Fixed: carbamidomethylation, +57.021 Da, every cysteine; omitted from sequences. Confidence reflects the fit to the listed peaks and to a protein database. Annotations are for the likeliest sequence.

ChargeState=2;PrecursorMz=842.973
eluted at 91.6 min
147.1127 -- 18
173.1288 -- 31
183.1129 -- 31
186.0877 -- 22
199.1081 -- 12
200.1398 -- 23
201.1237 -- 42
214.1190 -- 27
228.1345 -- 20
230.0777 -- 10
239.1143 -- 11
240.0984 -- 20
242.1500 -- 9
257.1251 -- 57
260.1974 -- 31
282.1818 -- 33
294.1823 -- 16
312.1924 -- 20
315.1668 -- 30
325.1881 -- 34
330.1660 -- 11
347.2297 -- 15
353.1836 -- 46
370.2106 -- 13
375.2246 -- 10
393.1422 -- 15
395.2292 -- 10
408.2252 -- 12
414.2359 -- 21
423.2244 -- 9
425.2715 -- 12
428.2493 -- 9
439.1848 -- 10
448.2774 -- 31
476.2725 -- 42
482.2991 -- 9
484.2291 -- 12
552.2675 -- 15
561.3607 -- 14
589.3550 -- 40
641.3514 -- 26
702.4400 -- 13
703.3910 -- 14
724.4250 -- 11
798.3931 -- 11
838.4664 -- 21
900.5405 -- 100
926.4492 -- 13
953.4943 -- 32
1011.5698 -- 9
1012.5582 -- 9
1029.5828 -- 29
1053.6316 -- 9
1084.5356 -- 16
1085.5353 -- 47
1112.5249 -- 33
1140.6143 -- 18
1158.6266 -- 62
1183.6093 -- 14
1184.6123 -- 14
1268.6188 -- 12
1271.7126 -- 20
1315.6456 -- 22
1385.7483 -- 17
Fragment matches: 147.1127 (y1); 260.1974 (y2); 375.2246 (y3); 476.2725 (y4); 589.3550 (y5); 702.4400 (y6); 900.5405 (y8); 1029.5828 (y9); 1158.6266 (y10); 1271.7126 (y11); 1385.7483 (y12); 201.1237 (b2); 414.2359 (b4); 1011.5698 (y9-H2O); 1012.5582 (y9-NH3); 1140.6143 (y10-H2O); 183.1129 (b2-H2O); 282.1818 (b3-H2O); 173.1288 (a2); 199.1081 (PT internal); 200.1398 (NI-CO internal); 214.1190 (VN internal); 228.1345 (NI internal); 294.1823 (PTI-H2O internal); 312.1924 (PTI internal); 315.1668 (TVN internal); 330.1660 (ITD internal); 428.2493 (TVNI internal); 641.3514 (PTIITD internal)
Peptide: VTVNIEEPTIITDLK
Chance of being right: 99%
Molecular formula: C75H129N17O26 | Monoisotopic mass: 1683.9295 Da | Explained intensity: 54% | Bonds covered: 12 of 14 | Precursor neutral mass: 1683.931 Da | Stretches of unproven order: V1-T2, P8-T9

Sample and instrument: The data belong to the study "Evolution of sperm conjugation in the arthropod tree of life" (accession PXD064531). The study traces how sperm conjugation evolved across arthropods and uses comparative proteomics of spermatostyles (sperm conjugate structures) from true bugs to test for molecular convergence with beetles. Spermatostyles pooled from several males were prepared in two replicate samples per species, each split into four gel slices. Recorded for this sample: organism: Cuerna striata; material: spermatostyles (pooled from several males); extract: SDS-PAGE gel slice, in-gel tryptic digest; fraction: gel slice 2. Digestion protease: trypsin. Instrument = Orbitrap Fusion Lumos.